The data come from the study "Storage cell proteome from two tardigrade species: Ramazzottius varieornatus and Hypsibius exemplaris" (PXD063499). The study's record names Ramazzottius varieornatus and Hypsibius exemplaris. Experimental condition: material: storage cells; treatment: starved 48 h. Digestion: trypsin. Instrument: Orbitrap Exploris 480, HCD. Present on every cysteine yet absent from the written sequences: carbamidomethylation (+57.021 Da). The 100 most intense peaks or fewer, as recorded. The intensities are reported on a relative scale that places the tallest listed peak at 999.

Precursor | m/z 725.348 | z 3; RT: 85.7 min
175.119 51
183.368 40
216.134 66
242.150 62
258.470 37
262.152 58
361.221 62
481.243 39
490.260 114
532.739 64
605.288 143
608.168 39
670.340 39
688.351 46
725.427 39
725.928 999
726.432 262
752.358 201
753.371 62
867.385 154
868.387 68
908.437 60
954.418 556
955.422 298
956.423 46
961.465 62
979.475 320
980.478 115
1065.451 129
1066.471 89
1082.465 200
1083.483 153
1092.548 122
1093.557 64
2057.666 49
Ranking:
1. SKIETEYGALQSDFDEVSR (confidence 99%)
Chemical formula: C93H144N24O36 | Precursor neutral mass: 2173.022 Da
Marked peaks:
* 175.119 = y1
* 262.152 = y2
* 361.221 = y3
* 490.260 = y4
* 605.288 = y5
* 752.358 = y6
* 867.385 = y7
* 954.418 = y8
* 1082.465 = y9
* 216.134 = b2
* 688.351 = b6
* 908.437 = b8
* 979.475 = b9
* 1092.548 = b10
* 1065.451 = y9-NH3
* 532.739 = y9-H2O²⁺
* 670.340 = b6-H2O
* 961.465 = b9-H2O
* 242.150 = LQ internal
* 868.387 = y7+i
* 955.422 = y8+i
* 956.423 = y8+2i
* 980.478 = b9+i
* 1093.557 = b10+i